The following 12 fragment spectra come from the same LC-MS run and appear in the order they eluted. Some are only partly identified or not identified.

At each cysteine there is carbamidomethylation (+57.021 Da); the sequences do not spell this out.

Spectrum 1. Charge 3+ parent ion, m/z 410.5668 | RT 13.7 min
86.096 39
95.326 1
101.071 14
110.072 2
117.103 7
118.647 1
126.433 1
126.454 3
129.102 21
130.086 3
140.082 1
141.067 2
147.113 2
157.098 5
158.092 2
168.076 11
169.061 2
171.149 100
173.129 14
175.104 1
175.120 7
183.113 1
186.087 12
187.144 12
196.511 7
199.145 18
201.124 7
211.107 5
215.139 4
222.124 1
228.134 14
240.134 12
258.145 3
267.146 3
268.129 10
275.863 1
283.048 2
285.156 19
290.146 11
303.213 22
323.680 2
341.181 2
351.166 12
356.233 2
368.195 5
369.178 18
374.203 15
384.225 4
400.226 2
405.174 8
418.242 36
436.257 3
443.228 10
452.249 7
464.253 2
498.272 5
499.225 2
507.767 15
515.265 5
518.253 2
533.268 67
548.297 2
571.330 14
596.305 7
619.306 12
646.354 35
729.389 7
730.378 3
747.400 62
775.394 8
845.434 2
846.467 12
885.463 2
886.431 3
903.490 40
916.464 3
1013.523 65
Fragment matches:
147.113  y1
303.213  y2
418.242  y3
533.268  y4
646.354  y5
323.680  y5²⁺
747.400  y6
374.203  y6²⁺
846.467  y7
903.490  y8
452.249  y8²⁺
199.145  b2
384.225  b4
129.102  y1-H2O
130.086  y1-NH3
400.226  y3-H2O
729.389  y6-H2O
730.378  y6-NH3
507.767  y9-NH3²⁺
171.149  a2
157.098  int(GV)
158.092  int(QG-CO)
173.129  int(VT-CO)
183.113  int(VT-H2O)
186.087  int(QG)
187.144  int(TI-CO)
201.124  int(VT)
215.139  int(TI)
228.134  int(VQ)
240.134  int(GVT-H2O)
258.145  int(GVT)
285.156  int(VQG)
86.096  imm(L/I)
101.071  imm(Q)
Proposed peptides:
  VVQGVTIDDRK (99%)
Monoisotopic mass: 1228.6776 Da; Mass error: +0.8 ppm; Precursor neutral mass: 1228.679 Da

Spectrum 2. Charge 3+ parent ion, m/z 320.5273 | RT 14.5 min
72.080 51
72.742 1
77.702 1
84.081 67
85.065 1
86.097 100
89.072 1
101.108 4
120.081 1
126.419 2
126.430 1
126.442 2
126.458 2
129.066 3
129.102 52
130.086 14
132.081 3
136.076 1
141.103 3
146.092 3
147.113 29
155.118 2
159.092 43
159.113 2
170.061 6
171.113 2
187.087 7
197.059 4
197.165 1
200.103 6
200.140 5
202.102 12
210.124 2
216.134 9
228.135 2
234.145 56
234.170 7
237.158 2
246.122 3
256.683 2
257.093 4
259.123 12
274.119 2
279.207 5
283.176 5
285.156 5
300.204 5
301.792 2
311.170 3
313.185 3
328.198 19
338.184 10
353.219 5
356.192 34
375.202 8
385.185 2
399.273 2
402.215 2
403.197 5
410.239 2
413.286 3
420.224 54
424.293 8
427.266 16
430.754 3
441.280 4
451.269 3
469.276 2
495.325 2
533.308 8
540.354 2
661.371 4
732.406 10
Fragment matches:
147.113  y1
234.145  y2
420.224  y3
533.308  y4
661.371  y6
732.406  y7
430.754  y8²⁺
427.266  b5
540.354  b6
129.102  y1-H2O
130.086  y1-NH3
216.134  y2-H2O
402.215  y3-H2O
403.197  y3-NH3
202.102  y3-NH3²⁺
141.103  b3-H2O²⁺
410.239  b5-NH3
399.273  a5
129.066  int(AG)
200.103  int(AGA)
200.140  int(KA)
246.122  int(WS-CO)
274.119  int(WS)
313.185  int(AGAL)
328.198  int(KAGA)
72.080  imm(V)
84.081  imm(K-NH3)
86.097  imm(L/I)
101.108  imm(K)
159.092  imm(W)
Proposed peptides:
  VKAGALWSK (99%)
Monoisotopic mass: 958.5600 Da; Mass error: +0.1 ppm; Precursor neutral mass: 958.560 Da

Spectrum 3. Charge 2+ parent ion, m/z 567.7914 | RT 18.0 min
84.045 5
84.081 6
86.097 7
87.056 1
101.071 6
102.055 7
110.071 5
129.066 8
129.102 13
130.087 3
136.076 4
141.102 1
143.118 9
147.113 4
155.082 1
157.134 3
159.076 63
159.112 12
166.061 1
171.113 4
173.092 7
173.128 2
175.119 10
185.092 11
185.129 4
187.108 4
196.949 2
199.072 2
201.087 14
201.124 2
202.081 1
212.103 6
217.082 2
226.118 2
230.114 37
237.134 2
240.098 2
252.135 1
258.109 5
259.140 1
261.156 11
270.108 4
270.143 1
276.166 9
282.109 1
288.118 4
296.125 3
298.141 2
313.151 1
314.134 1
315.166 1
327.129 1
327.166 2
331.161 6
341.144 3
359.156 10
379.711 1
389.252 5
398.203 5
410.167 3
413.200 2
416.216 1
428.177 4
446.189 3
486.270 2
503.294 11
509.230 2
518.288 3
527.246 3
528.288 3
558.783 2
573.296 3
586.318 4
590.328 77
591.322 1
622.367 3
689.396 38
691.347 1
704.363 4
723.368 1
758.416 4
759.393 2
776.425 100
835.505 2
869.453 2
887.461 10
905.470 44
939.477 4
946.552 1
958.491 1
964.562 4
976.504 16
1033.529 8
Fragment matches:
175.119  y1
276.166  y2
389.252  y3
503.294  y4
590.328  y5
689.396  y6
776.425  y7
905.470  y8
976.504  y9
1033.529  y10
159.076  b2
230.114  b3
359.156  b4
446.189  b5
259.140  y2-NH3
486.270  y4-NH3
573.296  y5-NH3
758.416  y7-H2O
759.393  y7-NH3
379.711  y7-H2O²⁺
887.461  y8-H2O
958.491  y9-H2O
212.103  b3-H2O
341.144  b4-H2O
428.177  b5-H2O
527.246  b6-H2O
331.161  a4
558.783  parent-H2O²⁺
101.071  int(GA-CO)
129.066  int(GA)
159.112  int(SV-CO)
173.092  int(AE-CO)
187.108  int(SV)
199.072  int(ES-H2O)
201.087  int(AE)
202.081  int(SN)
217.082  int(ES)
240.098  int(GAE-H2O)
258.109  int(GAE)
270.108  int(AES-H2O)
288.118  int(AES)
315.166  int(SNL)
416.216  int(SNLT)
84.045  imm(E-H2O)
86.097  imm(L/I)
87.056  imm(N)
102.055  imm(E)
Proposed peptides:
  TGAESVSNLTR (99%)
Monoisotopic mass: 1133.5677 Da; Mass error: +0.5 ppm; Precursor neutral mass: 1133.568 Da

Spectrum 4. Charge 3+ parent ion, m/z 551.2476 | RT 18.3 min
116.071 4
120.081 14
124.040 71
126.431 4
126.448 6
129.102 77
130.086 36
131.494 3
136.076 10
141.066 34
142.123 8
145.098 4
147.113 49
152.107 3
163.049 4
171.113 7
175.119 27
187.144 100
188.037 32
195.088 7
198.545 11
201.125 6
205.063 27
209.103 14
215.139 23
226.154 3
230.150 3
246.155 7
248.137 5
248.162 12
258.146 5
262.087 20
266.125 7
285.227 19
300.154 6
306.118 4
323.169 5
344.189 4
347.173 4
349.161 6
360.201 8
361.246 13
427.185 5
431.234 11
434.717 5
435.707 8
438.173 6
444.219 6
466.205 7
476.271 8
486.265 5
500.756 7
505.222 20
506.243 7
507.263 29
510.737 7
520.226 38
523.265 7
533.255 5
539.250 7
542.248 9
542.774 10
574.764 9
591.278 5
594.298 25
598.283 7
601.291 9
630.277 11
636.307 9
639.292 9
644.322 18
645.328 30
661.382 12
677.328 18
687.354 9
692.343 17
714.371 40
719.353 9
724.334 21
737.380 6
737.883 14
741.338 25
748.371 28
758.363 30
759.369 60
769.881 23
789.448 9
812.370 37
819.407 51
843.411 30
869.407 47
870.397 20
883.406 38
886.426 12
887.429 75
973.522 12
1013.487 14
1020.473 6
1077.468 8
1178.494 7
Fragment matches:
175.119  y1
246.155  y2
431.234  y4
594.298  y5
741.338  y6
812.370  y7
883.406  y8
1020.473  y9
510.737  y9²⁺
539.250  y10²⁺
574.764  y11²⁺
639.292  y12²⁺
724.334  y14²⁺
205.063  b2
262.087  b3
748.371  y7-CH4SO
819.407  y8-CH4SO
1013.487  y10-CH4SO
630.277  y12-H2O²⁺
692.343  y14-CH4SO²⁺
141.066  b2-CH4SO
136.076  imm(Y)
Proposed peptides:
  GM[Oxidation]GLEAGHAAM[Oxidation]YGQAR (99%)
Monoisotopic mass: 1650.7243 Da; Mass error: -2.0 ppm; Precursor neutral mass: 1650.721 Da
Probable co-eluting peptide: LTDRLDEM[Oxidation]GKDLTK [z=3] - y1 147.113, b2 215.139, y2 248.162, y3 361.246, y4 476.271, b4 486.265, y6 661.382

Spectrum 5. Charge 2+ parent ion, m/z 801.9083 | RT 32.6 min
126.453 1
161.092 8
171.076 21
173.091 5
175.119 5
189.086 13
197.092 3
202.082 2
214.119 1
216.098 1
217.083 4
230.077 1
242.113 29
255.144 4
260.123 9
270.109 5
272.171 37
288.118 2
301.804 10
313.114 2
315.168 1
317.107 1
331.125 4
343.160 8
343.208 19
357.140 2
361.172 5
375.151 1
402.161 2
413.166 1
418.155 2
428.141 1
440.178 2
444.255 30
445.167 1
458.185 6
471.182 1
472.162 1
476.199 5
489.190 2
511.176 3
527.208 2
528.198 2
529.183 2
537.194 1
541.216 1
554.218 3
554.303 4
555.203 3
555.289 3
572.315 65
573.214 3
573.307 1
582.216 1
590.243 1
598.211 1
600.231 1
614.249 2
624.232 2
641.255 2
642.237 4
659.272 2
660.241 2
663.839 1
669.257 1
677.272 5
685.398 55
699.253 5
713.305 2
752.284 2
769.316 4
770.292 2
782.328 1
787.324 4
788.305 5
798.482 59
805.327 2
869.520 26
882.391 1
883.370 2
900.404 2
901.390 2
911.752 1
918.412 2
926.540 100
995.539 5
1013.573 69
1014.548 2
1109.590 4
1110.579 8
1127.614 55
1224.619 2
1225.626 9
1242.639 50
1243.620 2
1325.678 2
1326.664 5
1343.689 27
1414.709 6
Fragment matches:
175.119  y1
272.171  y2
343.208  y3
444.255  y4
572.315  y5
685.398  y6
798.482  y7
869.520  y8
926.540  y9
1013.573  y10
1127.614  y11
1242.639  y12
1343.689  y13
189.086  b2
260.123  b3
361.172  b4
476.199  b5
590.243  b6
677.272  b7
805.327  b9
918.412  b10
255.144  y2-NH3
554.303  y5-H2O
555.289  y5-NH3
1110.579  y11-NH3
1224.619  y12-H2O
1325.678  y13-H2O
1326.664  y13-NH3
663.839  y13-NH3²⁺
171.076  b2-H2O
242.113  b3-H2O
343.160  b4-H2O
458.185  b5-H2O
573.214  b6-NH3
660.241  b7-NH3
787.324  b9-H2O
788.305  b9-NH3
900.404  b10-H2O
901.390  b10-NH3
161.092  a2
173.091  int(AT)
202.082  int(NS)
216.098  int(SGA)
217.083  int(TD)
230.077  int(DN)
270.109  int(ATD-H2O)
288.118  int(ATD)
313.114  int(TDN-H2O)
317.107  int(DNS)
331.125  int(TDN)
375.151  int(SATD)
402.161  int(ATDN)
418.155  int(TDNS)
Proposed peptides:
  TSATDNSGALIQTAPR (99%)
Monoisotopic mass: 1601.8009 Da; Mass error: +0.7 ppm; Precursor neutral mass: 1601.802 Da

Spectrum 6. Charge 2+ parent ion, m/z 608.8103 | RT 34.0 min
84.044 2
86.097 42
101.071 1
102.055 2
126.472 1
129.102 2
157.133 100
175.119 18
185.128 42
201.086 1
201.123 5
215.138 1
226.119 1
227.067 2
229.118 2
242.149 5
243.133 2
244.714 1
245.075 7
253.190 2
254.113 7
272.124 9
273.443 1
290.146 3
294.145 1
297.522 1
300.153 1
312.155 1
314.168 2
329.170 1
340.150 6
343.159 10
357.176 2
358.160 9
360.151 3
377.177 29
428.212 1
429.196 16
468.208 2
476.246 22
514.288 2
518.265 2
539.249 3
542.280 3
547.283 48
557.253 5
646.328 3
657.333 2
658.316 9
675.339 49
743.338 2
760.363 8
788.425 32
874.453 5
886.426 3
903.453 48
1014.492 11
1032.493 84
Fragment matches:
175.119  y1
290.146  y2
377.177  y3
476.246  y4
547.283  y5
675.339  y6
788.425  y7
903.453  y8
1032.493  y9
185.128  b2
314.168  b3
429.196  b4
542.280  b5
360.151  y3-NH3
657.333  y6-H2O
658.316  y6-NH3
329.170  y6-H2O²⁺
886.426  y8-NH3
1014.492  y9-H2O
157.133  a2
514.288  a5
201.123  int(DL-CO)
215.138  int(IE-CO)
227.067  int(ED-H2O)
229.118  int(DL)
242.149  int(LQ)
243.133  int(IE)
245.075  int(ED)
340.150  int(IED-H2O)
357.176  int(DLQ)
358.160  int(IED)
428.212  int(DLQA)
84.044  imm(E-H2O)
86.097  imm(L/I)
101.071  imm(Q)
102.055  imm(E)
Proposed peptides:
  AIEDLQAVSDR (99%)
Monoisotopic mass: 1215.6095 Da; Mass error: -2.9 ppm; Precursor neutral mass: 1215.606 Da

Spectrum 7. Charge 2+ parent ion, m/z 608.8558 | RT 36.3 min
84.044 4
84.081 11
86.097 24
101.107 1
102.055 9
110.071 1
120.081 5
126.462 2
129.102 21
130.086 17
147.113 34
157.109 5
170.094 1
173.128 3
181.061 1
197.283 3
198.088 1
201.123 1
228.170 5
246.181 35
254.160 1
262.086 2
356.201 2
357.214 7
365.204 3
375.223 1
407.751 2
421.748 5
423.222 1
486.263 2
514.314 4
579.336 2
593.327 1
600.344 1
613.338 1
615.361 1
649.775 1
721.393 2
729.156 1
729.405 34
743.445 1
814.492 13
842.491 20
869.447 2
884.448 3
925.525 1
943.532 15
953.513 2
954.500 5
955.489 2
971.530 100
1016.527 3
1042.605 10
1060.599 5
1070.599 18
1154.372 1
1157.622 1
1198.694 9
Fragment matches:
147.113  y1
246.181  y2
375.223  y3
1060.599  y9
254.160  b2
514.314  b4
615.361  b5
729.405  b6
365.204  b6²⁺
842.491  b7
421.748  b7²⁺
971.530  b8
1070.599  b9
129.102  y1-H2O
130.086  y1-NH3
228.170  y2-H2O
357.214  y3-H2O
356.201  b6-H2O²⁺
953.513  b8-H2O
954.500  b8-NH3
814.492  a7
943.532  a8
1042.605  a9
600.344  parent-NH3²⁺
84.044  imm(E-H2O)
84.081  imm(K-NH3)
86.097  imm(L/I)
101.107  imm(K)
102.055  imm(E)
120.081  imm(F)
Proposed peptides:
  RPFLTNIEVK (99%)
Monoisotopic mass: 1215.6976 Da; Mass error: -0.4 ppm; Precursor neutral mass: 1215.697 Da
Probable co-eluting peptide: NM[Oxidation]AYQGIFEK [z=2] - b2 262.086, y3 423.222, y5 593.327, y7 884.448, y8 955.489

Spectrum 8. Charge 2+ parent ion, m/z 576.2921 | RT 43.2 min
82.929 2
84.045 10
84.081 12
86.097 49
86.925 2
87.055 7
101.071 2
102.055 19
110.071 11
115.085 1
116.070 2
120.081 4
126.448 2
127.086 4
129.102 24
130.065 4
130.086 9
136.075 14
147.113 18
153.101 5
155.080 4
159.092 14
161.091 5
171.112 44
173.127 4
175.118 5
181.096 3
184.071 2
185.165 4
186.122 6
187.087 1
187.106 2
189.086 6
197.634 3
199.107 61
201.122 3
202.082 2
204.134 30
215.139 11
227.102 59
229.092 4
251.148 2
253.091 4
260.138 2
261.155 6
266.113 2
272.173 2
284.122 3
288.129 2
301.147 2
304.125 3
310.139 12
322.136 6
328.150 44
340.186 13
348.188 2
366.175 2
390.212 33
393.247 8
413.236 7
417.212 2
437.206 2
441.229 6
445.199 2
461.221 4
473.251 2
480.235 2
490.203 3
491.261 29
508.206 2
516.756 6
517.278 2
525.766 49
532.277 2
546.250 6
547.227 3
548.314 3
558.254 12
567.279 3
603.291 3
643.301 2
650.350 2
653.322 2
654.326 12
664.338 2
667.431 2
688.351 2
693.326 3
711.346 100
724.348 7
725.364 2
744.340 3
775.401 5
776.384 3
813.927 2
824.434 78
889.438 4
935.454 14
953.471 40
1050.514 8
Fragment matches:
147.113  y1
204.134  y2
390.212  y3
491.261  y4
654.326  y5
711.346  y6
824.434  y7
953.471  y8
1050.514  y9
525.766  y9²⁺
199.107  b2
328.150  b3
441.229  b4
129.102  y1-H2O
130.086  y1-NH3
186.122  y2-H2O
187.106  y2-NH3
473.251  y4-H2O
935.454  y8-H2O
516.756  y9-H2O²⁺
181.096  b2-H2O
310.139  b3-H2O
643.301  b6-H2O
171.112  a2
413.236  a4
567.279  parent-H2O²⁺
227.102  int(PE)
340.186  int(PEI)
84.045  imm(E-H2O)
84.081  imm(K-NH3)
86.097  imm(L/I)
102.055  imm(E)
136.075  imm(Y)
159.092  imm(W)
Proposed peptides:
  TPEIGYTWGK (99%)
Monoisotopic mass: 1150.5659 Da; Mass error: +3.3 ppm; Precursor neutral mass: 1150.570 Da

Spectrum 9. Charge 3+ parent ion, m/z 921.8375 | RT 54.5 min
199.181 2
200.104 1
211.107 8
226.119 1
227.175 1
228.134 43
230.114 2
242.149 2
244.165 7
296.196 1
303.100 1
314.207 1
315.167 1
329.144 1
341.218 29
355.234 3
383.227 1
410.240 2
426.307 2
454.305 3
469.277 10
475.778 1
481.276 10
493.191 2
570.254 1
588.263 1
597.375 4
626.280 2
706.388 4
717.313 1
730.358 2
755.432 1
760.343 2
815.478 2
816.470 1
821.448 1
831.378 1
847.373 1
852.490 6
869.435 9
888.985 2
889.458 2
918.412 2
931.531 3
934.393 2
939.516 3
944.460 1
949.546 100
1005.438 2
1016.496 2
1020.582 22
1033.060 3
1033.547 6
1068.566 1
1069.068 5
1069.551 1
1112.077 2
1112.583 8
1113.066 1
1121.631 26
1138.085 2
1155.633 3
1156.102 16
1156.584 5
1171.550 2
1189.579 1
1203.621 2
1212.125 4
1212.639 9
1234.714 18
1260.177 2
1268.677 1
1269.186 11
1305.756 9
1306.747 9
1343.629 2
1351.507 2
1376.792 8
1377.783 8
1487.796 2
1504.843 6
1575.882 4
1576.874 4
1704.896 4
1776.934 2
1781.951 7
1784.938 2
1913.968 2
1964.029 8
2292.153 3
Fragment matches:
244.165  y2
469.277  y4
597.375  y5
755.432  y7
852.490  y8
949.546  y9
1020.582  y10
1121.631  y11
1234.714  y12
1305.756  y13
1376.792  y14
1504.843  y15
1575.882  y16
1964.029  y20
1033.060  y21²⁺
1068.566  y22²⁺
1112.077  y23²⁺
1212.125  y25²⁺
1268.677  y26²⁺
228.134  b2
341.218  b3
454.305  b4
931.531  y9-H2O
1487.796  y15-NH3
2292.153  y24-H2O
1203.621  y25-NH3²⁺
1260.177  y26-NH3²⁺
211.107  b2-NH3
426.307  a4
199.181  int(LL-CO)
200.104  int(AQ)
226.119  int(PQ)
227.175  int(LL)
242.149  int(QL)
296.196  int(LLS-H2O)
314.207  int(LLS)
329.144  int(EAQ)
355.234  int(QLL)
383.227  int(LTAP)
481.276  int(PPSAK)
1576.874  y16+i
Proposed peptides:
  VQLLSSATSTAEAQAALTAPPSAKPQPK (99%)
Monoisotopic mass: 2762.4814 Da; Mass error: +3.3 ppm; Precursor neutral mass: 2762.491 Da

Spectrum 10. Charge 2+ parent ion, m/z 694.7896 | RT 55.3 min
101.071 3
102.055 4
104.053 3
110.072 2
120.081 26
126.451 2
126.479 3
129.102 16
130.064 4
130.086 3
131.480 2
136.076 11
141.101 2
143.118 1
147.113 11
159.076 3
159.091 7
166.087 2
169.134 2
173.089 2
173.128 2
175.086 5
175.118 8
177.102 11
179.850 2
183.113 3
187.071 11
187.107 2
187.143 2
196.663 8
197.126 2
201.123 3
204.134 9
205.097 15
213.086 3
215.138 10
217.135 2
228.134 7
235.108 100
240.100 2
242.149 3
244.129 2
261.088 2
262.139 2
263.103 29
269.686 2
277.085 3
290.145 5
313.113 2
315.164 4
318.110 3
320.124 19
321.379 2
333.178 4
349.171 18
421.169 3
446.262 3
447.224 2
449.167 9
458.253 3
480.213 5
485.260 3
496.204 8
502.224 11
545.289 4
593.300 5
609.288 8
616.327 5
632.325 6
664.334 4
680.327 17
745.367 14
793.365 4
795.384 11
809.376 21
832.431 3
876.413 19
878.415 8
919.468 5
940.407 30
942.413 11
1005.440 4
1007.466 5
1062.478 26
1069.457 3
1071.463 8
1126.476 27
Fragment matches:
147.113  y1
262.139  y2
349.171  y3
496.204  y4
609.288  y5
680.327  y6
809.376  y7
940.407  y8
1069.457  y9
1126.476  y10
263.103  b2
320.124  b3
449.167  b4
129.102  y1-H2O
130.086  y1-NH3
244.129  y2-H2O
545.289  y5-CH4SO
616.327  y6-CH4SO
876.413  y8-CH4SO
1062.478  y10-CH4SO
235.108  a2
421.169  a4
159.076  int(GE-CO)
187.071  int(GE)
261.088  int(EM)
318.110  int(GEM)
102.055  imm(E)
104.053  imm(M)
120.081  imm(F)
Proposed peptides:
  DFGEMEALM[Oxidation]SDK (75%)
  DFGEM[Oxidation]EALMSDK (20%)
The site of the modification is ambiguous.
Precursor neutral mass: 1387.565 Da
Probable co-eluting peptide: GFLEM[Oxidation]YGELEGK [z=2] - y2 204.134, b2 205.097, y3 333.178, y4 446.262, b4 447.224, y6 632.325, y7 795.384, y9 1071.463

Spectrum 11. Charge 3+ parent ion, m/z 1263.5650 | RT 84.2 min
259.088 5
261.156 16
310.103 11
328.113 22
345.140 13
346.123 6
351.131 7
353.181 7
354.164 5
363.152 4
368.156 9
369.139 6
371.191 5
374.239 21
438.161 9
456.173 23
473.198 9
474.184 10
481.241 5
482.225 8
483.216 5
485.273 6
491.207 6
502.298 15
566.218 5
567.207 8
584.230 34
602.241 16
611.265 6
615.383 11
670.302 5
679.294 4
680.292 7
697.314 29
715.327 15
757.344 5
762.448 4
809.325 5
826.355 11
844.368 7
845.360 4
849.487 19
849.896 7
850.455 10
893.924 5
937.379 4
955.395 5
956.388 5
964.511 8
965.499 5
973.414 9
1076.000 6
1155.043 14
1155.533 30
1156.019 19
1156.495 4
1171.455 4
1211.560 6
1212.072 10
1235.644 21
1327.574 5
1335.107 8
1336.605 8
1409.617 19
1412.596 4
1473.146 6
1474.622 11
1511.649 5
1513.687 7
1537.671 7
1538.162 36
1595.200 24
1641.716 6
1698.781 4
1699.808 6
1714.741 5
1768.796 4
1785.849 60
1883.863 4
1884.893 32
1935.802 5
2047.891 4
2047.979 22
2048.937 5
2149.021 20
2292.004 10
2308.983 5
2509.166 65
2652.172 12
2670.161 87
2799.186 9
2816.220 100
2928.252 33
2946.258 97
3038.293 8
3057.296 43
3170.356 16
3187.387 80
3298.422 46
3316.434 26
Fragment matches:
261.156  y2
374.239  y3
502.298  y4
615.383  y5
762.448  y6
849.487  y7
964.511  y8
1235.644  y10
1698.781  y14
849.896  y14²⁺
1785.849  y15
1884.893  y16
2047.979  y17
2149.021  y18
1155.043  y19²⁺
1211.560  y20²⁺
2509.166  y21
1335.107  y22²⁺
2816.220  y23
1473.146  y24²⁺
1537.671  y25²⁺
3187.387  y26
346.123  b3
474.184  b4
602.241  b5
715.327  b6
844.368  b7
973.414  b8
485.273  y4-NH3
1768.796  y15-NH3
2292.004  y19-NH3
2652.172  y22-NH3
2799.186  y23-NH3
2928.252  y24-NH3
3057.296  y25-NH3
3170.356  y26-NH3
3298.422  y27-NH3
328.113  b3-H2O
456.173  b4-H2O
584.230  b5-H2O
697.314  b6-H2O
826.355  b7-H2O
955.395  b8-H2O
956.388  b8-NH3
345.140  int(SEQ)
353.181  int(QLE-H2O)
371.191  int(QLE)
473.198  int(SEQQ)
1212.072  y20²⁺+i
Proposed peptides:
  ESEQQLEEFCSICTYVSGQYDRDDSFLQLNK (99%)
Monoisotopic mass: 3787.6618 Da; Mass error: +3.0 ppm; Precursor neutral mass: 3787.673 Da

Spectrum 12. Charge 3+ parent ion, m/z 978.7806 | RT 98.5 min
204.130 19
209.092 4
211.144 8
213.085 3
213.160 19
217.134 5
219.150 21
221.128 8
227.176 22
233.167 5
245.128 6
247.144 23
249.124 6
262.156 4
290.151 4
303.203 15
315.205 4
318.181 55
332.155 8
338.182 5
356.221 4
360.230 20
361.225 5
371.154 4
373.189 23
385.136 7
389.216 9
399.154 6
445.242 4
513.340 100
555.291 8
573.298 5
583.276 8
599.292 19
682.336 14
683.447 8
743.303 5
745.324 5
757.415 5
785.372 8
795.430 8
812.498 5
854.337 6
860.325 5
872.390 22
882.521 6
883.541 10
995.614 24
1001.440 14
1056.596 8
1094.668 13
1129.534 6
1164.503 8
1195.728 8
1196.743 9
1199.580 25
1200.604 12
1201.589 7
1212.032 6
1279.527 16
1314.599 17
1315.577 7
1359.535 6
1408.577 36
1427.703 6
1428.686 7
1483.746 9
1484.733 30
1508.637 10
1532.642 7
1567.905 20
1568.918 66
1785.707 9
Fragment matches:
338.182  y2
599.292  y4
785.372  y5
872.390  y6
1001.440  y7
1164.503  y8
1279.527  y9
1408.577  y10
1199.580  b12
1314.599  b13
1427.703  b14
745.324  y11-H2O²⁺
Proposed peptides:
  VAGINPYTNPDGDLVEDYESWFNYR (90%)
Monoisotopic mass: 2933.3144 Da; Mass error: +1.9 ppm; Precursor neutral mass: 2933.320 Da
Probable co-eluting peptide: FVAAPFQTVLAQGIPLVGK [z=2] - b2 247.144, y3 303.203, b3 318.181, b4 389.216, y5 513.340, y7 683.447

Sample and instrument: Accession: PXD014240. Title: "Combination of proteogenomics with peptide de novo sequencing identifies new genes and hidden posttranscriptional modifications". Source organism: Sordaria macrospora. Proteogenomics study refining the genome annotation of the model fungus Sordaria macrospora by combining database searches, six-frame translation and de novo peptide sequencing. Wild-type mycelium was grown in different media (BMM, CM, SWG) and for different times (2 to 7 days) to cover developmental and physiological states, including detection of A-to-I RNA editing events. Experimental condition: strain: R19027 (wild type); genotype: wild type; genome: PRJNA391581; material: mycelium; time: 7 days; medium: BMM liquid medium; method: trypsin digestion, pH 8. Proteins were subjected to digestion with trypsin.